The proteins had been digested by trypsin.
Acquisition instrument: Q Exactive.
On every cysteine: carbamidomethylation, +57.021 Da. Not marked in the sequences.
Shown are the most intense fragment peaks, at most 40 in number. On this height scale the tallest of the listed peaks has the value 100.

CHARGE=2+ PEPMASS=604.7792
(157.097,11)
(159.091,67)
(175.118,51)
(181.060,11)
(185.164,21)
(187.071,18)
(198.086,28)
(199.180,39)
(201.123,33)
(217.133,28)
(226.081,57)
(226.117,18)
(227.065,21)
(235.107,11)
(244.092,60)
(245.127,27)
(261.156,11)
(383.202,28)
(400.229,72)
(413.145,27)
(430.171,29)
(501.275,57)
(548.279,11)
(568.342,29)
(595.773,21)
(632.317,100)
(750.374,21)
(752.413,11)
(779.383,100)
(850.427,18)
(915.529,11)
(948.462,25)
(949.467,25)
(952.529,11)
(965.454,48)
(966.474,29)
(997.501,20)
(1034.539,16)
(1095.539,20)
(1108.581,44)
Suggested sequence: QDWFMTPQR (99%)
Mods: none
Formula: C54H77N15O15S
Calculated mass: 1207.5444 Da
Bond coverage: 6 of 8
Neutral mass: 1207.544 Da
Peaks accounted for:
(157.097,11) = none
(159.091,67) = Imm-W
(175.118,51) = y1
(181.060,11) = none
(185.164,21) = none
(187.071,18) = none
(198.086,28) = none
(199.180,39) = none
(201.123,33) = none
(217.133,28) = none
(226.081,57) = b2-H2O
(226.117,18) = internal-PQ
(227.065,21) = b2-NH3
(235.107,11) = none
(244.092,60) = b2
(245.127,27) = none
(261.156,11) = none
(383.202,28) = y3-NH3
(400.229,72) = y3
(413.145,27) = b3-NH3
(430.171,29) = b3
(501.275,57) = y4
(548.279,11) = none
(568.342,29) = none
(595.773,21) = precursor-H2O^2+
(632.317,100) = y5
(750.374,21) = none
(752.413,11) = none
(779.383,100) = y6
(850.427,18) = none
(915.529,11) = none
(948.462,25) = none
(949.467,25) = none
(952.529,11) = none
(965.454,48) = y7
(966.474,29) = none
(997.501,20) = none
(1034.539,16) = none
(1095.539,20) = none
(1108.581,44) = none